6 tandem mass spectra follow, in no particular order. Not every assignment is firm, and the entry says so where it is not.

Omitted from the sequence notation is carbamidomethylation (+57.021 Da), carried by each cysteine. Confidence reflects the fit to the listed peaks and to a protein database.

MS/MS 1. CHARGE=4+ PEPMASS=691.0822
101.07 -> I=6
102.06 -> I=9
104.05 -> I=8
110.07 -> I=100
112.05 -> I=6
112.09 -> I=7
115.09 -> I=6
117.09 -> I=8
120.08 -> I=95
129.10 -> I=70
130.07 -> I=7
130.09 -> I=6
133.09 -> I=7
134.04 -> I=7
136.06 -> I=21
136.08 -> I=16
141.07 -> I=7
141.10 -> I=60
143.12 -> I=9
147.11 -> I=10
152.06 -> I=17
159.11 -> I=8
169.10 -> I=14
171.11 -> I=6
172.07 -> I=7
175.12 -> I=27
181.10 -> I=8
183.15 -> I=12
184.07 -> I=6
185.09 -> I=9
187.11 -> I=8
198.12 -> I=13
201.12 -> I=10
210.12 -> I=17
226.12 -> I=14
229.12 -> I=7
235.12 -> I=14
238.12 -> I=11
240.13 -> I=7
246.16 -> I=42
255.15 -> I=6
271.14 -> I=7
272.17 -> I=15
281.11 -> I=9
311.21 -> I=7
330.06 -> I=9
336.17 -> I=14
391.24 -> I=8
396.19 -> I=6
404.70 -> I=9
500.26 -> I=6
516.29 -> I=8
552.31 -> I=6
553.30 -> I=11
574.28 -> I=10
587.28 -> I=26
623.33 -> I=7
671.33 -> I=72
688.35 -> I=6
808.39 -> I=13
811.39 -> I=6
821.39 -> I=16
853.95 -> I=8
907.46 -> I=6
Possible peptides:
- VS(ph)SKIDVSDKTEELNGAVHPGMNPR via the M+1 peak | 0.90
Mods: phosphorylation on S2
Monoisotopic mass: 2759.2950 Da
Bond coverage: 7 of 24
Peaks accounted for:
175.12,y1 +R
272.17,y2 +P
574.28,y5 +GMN
671.33,y6 +P
336.17,y6++
808.39,y7 +H
404.70,y7++
907.46,y8 +V
811.39,y15++
255.15,y2-NH3
169.10,b2-H3PO4
396.19,b7-H2O++
102.06,immonium E
104.05,immonium M
110.07,immonium H
112.09,immonium R-NH3

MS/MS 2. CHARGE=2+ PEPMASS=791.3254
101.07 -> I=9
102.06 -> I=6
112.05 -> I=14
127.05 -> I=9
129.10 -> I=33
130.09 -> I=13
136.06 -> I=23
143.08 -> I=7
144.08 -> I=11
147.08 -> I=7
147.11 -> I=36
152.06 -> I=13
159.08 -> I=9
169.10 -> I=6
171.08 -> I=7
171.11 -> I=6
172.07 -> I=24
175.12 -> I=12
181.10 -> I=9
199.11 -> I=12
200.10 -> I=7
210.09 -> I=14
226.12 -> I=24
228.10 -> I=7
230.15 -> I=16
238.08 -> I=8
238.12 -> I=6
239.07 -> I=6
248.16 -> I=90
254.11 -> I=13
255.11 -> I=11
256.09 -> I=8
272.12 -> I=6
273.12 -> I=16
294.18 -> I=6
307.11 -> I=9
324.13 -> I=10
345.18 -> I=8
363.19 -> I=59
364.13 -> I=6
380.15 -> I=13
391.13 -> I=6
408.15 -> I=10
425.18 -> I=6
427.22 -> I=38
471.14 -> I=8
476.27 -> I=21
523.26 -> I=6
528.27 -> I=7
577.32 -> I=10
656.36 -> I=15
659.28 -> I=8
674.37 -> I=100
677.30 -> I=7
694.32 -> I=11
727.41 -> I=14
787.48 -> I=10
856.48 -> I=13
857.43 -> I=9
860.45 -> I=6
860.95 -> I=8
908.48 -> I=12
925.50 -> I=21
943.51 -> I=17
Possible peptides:
- NGTS(ph)TSS(ph)LPTIDTK | 0.65
- NGTST(ph)SS(ph)LPTIDTK | 0.20
- NGTS(ph)TS(ph)SLPTIDTK | 0.05
Same sequence; the site is what is uncertain.
Protein match: Serine/threonine-protein kinase nrc-2 (nrc-2, O42626)
Protein's organism: Neurospora crassa
Peaks accounted for, taking the likeliest candidate:
147.11,y1 +K
248.16,y2 +T
363.19,y3 +D
476.27,y4 +I
577.32,y5 +T
674.37,y6 +P
172.07,b2 +NG
273.12,b3 +T
129.10,y1-H2O
130.09,y1-NH3
230.15,y2-H2O
345.18,y3-H2O
656.36,y6-H2O
856.48,y8-H3PO4
943.51,y9-H3PO4
255.11,b3-H2O
256.09,b3-NH3
144.08,a2
159.08,internal-GT
171.11,internal-PT-CO
181.10,internal-PT-H2O
199.11,internal-PT
427.22,internal-PTID
528.27,internal-PTIDT

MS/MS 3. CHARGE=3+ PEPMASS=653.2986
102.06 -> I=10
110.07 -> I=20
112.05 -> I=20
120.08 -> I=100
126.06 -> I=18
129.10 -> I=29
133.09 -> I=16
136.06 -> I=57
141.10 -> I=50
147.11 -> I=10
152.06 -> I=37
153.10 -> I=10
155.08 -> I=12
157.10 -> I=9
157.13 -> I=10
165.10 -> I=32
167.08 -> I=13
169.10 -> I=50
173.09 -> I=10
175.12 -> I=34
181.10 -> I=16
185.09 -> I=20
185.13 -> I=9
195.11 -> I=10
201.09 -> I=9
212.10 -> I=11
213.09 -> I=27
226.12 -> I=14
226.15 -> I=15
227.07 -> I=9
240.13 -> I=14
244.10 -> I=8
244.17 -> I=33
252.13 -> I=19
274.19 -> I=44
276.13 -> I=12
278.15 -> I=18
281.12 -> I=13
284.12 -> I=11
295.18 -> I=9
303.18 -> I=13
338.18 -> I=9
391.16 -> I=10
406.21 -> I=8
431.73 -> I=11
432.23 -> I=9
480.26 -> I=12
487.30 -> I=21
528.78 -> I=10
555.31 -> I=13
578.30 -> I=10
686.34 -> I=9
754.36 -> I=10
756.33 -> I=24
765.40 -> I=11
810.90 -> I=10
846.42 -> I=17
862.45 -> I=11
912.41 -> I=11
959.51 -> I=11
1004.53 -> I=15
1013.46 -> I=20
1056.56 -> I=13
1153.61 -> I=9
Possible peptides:
- APALAES(ph)PKTSYTEEQR | 0.98
Mods: phosphorylation on S7
Monoisotopic mass: 1956.8830 Da
Bond coverage: 6 of 16
Protein match: Polarized growth protein Boi2 (NCU06648, Q7S7I3)
Protein's organism: Neurospora crassa
Peaks accounted for:
175.12,y1 +R
303.18,y2 +Q
912.41,y7
1013.46,y8 +T
169.10,b2 +AP
240.13,b3 +A
754.36,y13-H3PO4++
810.90,y14-H3PO4++
846.42,y15-H3PO4++
141.10,a2
102.06,immonium E

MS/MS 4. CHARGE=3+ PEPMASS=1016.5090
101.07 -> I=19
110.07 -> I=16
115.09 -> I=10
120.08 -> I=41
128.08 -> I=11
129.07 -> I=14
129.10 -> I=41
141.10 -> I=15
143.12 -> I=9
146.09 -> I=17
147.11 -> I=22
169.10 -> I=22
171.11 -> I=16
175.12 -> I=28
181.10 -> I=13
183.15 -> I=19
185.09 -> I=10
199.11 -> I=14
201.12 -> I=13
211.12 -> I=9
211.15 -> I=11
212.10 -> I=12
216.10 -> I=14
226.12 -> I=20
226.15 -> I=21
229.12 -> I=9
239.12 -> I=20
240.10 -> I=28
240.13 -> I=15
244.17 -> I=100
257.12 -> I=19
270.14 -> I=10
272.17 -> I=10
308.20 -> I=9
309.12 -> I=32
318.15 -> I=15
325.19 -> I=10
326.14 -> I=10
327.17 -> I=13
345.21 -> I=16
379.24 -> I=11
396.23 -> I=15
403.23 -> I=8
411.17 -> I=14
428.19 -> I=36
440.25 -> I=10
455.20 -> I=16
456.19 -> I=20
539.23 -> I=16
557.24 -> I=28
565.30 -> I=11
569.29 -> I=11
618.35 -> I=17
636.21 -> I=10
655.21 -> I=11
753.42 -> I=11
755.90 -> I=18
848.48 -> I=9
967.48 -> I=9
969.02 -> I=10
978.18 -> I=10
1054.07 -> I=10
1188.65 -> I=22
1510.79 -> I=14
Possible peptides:
- QQSFT(ph)PTAGIELAIPSRPATPADATTTPK | 0.50
- QQS(ph)FTPTAGIELAIPSRPATPADATTTPK | 0.35
Same sequence; the site is what is uncertain.
Protein match: Uncharacterized protein (NCU05945, Q7S2D3)
Protein's organism: Neurospora crassa
Peaks accounted for, taking the likeliest candidate:
147.11,y1 +K
244.17,y2 +P
345.21,y3 +T
618.35,y6 +ATT
1510.79,y15
755.90,y15++
969.02,y19++
1054.07,y21++ +GI
1188.65,y24++ +PTA
257.12,b2 +QQ
129.10,y1-H2O
226.15,y2-H2O
239.12,b2-H2O
240.10,b2-NH3
326.14,b3-H2O
655.21,b5-NH3
101.07,a1
270.14,internal-PTA
327.17,internal-PTAG
440.25,internal-PTAGI
569.29,internal-PTAGIE
120.08,immonium F

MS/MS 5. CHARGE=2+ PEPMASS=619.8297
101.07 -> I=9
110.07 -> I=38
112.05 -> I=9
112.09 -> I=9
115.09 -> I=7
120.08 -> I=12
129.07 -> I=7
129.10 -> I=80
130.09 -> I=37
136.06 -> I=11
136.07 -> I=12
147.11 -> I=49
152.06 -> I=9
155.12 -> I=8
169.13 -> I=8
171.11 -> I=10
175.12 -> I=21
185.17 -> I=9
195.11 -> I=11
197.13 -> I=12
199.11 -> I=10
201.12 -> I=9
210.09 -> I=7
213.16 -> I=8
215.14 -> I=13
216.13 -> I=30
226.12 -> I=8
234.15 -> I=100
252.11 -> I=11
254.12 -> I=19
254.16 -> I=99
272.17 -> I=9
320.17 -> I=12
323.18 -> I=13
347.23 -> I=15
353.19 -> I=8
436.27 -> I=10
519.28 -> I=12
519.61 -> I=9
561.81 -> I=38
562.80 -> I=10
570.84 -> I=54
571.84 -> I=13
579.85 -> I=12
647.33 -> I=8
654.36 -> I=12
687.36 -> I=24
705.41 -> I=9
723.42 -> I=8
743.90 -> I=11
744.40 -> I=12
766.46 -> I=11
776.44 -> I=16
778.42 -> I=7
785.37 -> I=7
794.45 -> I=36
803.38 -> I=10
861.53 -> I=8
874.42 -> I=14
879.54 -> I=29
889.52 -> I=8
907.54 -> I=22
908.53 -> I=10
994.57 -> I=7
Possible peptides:
- RPS(ph)LLSSAISK | 0.99
Mods: phosphorylation on S3
Monoisotopic mass: 1237.6432 Da
Bond coverage: 5 of 10
Protein match: Uncharacterized protein (NCU02261, Q7S5A4)
Protein's organism: Neurospora crassa
Peaks accounted for:
147.11,y1 +K
234.15,y2 +S
347.23,y3 +I
254.16,b2 +RP
647.33,b5 +S(ph)LL
129.10,y1-H2O
130.09,y1-NH3
216.13,y2-H2O
323.18,b3-H3PO4
436.27,b4-H3PO4
723.42,b7-H3PO4
803.38,b7-H2O
794.45,b8-H3PO4
874.42,b8-H2O
907.54,b9-H3PO4
994.57,b10-H3PO4
570.84,p-H3PO4++
201.12,internal-LS
112.09,immonium R-NH3

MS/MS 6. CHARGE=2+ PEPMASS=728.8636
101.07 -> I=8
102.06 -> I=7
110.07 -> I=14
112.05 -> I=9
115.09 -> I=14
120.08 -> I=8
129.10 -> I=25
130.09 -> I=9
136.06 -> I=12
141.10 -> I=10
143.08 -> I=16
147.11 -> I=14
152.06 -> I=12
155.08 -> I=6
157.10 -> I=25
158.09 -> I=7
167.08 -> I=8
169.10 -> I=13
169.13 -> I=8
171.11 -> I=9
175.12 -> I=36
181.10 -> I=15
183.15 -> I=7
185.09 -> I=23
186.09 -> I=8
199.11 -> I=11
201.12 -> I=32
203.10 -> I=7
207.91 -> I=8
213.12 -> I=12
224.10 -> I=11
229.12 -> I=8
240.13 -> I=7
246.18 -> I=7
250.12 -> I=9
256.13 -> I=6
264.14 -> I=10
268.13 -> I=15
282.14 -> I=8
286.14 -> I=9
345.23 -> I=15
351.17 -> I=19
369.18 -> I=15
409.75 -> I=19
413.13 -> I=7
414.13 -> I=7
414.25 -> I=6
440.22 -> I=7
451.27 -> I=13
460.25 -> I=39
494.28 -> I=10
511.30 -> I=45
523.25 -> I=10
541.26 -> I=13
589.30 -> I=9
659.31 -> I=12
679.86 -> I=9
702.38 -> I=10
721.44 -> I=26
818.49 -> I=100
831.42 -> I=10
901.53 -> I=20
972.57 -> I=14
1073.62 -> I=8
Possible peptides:
- SPTTAT(ph)PPLPPAAR | 0.99
Mods: phosphorylation on T6
Monoisotopic mass: 1455.7123 Da
Bond coverage: 7 of 13
Protein match: EF hand domain-containing protein (NCU09469, Q7SC12)
Protein's organism: Neurospora crassa
Peaks accounted for:
175.12,y1 +R
414.25,y4 +PAA
511.30,y5 +P
721.44,y7 +PL
818.49,y8 +P
409.75,y8++
185.09,b2 +SP
286.14,b3 +T
158.09,y1-NH3
494.28,y5-NH3
901.53,y9-H3PO4
451.27,y9-H3PO4++
972.57,y10-H3PO4
1073.62,y11-H3PO4
167.08,b2-H2O
268.13,b3-H2O
369.18,b4-H2O
440.22,b5-H2O
541.26,b6-H3PO4
157.10,a2
115.09,internal-AA-CO
141.10,internal-PA-CO
143.08,internal-AA
169.10,internal-PA
171.11,internal-PT-CO
181.10,internal-PT-H2O
199.11,internal-PT
203.10,internal-TT
240.13,internal-PAA

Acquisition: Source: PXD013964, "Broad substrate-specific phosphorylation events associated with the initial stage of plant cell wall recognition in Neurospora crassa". Material from Neurospora crassa was analysed. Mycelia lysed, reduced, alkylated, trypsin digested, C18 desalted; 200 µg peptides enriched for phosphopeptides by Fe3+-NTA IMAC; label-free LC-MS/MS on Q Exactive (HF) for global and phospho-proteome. Protease: trypsin.